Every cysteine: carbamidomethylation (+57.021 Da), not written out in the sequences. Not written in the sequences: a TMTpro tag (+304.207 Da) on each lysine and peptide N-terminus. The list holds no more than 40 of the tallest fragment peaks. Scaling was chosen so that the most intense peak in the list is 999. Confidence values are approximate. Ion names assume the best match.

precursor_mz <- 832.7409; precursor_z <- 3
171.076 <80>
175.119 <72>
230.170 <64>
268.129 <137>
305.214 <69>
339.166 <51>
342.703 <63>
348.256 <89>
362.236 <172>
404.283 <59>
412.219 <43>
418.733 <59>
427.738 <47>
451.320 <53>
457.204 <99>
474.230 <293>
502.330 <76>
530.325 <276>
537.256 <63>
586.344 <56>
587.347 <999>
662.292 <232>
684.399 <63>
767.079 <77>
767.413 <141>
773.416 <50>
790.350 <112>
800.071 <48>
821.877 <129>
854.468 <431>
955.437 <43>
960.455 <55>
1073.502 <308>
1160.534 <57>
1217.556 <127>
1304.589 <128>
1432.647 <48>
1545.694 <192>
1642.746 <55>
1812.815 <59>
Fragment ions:
* 175.119 = y1
* 474.230 = y4
* 662.292 = y6
* 790.350 = y7
* 960.455 = y9
* 1073.502 = y10
* 537.256 = y10²⁺
* 1160.534 = y11
* 1217.556 = y12
* 1304.589 = y13
* 1432.647 = y15
* 1545.694 = y16
* 1642.746 = y17
* 821.877 = y17²⁺
* 1812.815 = y19
* 955.437 = y20²⁺
* 362.236 = b1
* 530.325 = b3
* 587.347 = b4
* 684.399 = b5
* 854.468 = b7
* 457.204 = y4-NH3
* 502.330 = a3
* 171.076 = internal P(+15.99)G
* 268.129 = internal GPP(+15.99)
* 339.166 = internal AGPP(+15.99)
* 412.219 = internal P(+15.99)GLQ
* 305.214 = tag ion
Candidate: GPAGPP(+15.99)GPP(+15.99)GASGSP(+15.99)GLQGMP(+15.99)GER (prob. 70%); none of these (prob. 30%)

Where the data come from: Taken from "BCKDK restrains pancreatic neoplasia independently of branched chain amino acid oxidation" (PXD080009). Organism: Mus musculus. Recorded for this sample: material: pancreas tissue; extract: phosphopeptide enrichment (Fe-NTA). Proteolysis was carried out with trypsin. Acquisition details: instrument Orbitrap Fusion Lumos, fragmentation HCD.